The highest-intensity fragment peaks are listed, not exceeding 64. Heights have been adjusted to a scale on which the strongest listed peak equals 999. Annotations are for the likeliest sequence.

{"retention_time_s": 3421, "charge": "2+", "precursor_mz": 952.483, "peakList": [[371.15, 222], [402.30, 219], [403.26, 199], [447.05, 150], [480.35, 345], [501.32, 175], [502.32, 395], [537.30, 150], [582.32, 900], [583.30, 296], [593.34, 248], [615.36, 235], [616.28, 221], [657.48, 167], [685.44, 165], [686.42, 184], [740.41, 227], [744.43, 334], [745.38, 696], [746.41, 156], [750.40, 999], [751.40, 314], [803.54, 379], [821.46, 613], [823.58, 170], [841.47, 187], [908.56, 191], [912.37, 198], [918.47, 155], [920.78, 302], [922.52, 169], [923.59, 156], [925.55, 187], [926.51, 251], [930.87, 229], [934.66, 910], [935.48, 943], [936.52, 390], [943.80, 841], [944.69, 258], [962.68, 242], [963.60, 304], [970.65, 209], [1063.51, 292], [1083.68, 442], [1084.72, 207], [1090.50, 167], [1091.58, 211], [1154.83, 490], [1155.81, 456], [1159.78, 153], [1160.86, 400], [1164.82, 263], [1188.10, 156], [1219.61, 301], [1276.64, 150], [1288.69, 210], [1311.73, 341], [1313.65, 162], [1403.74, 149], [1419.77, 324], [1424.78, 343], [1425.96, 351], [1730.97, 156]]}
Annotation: 750.40 (y_6); 821.46 (y_7 +A); 934.66 (y_8 +I); 1063.51 (y_9 +E); 1311.73 (y_11 +FT); 1424.78 (y_12 +L); 480.35 (b_5); 593.34 (b_6 +L); 740.41 (b_7 +F); 841.47 (b_8 +T); 970.65 (b_9 +E); 1083.68 (b_10 +I); 1154.83 (b_11 +A); 1730.97 (y_15-NH3); 823.58 (b_8-H2O); 943.80 (precursor-H2O 2+); 751.40 (y_6 isotope); 1084.72 (b_10 isotope); 1425.96 (y_12 isotope)
Leading candidate: GVSHVLFTEIAPMM(+15.99)AER - 45%; or GVSHVLFTEIAPM(+15.99)MAER - 45%
Same sequence; the site is what is uncertain.
Protein: Large ribosomal subunit protein bL17 (rplQ, A0A9X5LW11) | Location: 74-90

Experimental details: organism=Cutibacterium granulosum DSM 20700. Proteolytic enzyme: trypsin. Setup: Orbitrap Fusion Lumos, CID. Fragment masses are of low resolution, good to about 0.5 m/z.